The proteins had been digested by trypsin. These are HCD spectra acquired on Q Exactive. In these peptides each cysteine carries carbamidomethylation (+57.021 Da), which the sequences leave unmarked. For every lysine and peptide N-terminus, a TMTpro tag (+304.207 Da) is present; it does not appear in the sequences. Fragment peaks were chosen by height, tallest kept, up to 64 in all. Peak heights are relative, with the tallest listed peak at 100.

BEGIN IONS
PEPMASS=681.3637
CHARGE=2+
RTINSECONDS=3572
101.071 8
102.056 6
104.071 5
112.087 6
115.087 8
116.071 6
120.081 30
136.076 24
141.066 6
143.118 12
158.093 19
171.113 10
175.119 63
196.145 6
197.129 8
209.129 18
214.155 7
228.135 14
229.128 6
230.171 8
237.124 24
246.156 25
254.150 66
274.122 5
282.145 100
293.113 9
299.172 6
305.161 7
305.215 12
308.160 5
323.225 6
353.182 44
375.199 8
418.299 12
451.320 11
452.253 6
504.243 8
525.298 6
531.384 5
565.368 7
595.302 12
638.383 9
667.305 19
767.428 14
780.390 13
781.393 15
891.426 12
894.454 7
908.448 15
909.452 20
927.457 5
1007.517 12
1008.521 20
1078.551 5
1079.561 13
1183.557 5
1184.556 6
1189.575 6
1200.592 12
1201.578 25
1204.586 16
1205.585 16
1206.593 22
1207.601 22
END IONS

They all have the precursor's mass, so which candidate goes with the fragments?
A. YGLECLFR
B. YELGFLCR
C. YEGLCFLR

Best fit: A
A count of matched b and y ions gives 7 for A, 4 for B and 5 for C.

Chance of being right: 99%
Peak labels:
ion	m/z
E immonium	102.056
R-NH3 immonium	112.087
F immonium	120.081
Y immonium	136.076
y1-NH3	158.093
y1	175.119
y2-NH3	305.161
intact tag	305.215
b2	525.298
y4	595.302
b3	638.383
b4	767.428
y7	894.454
b5-H2O	909.452
b5	927.457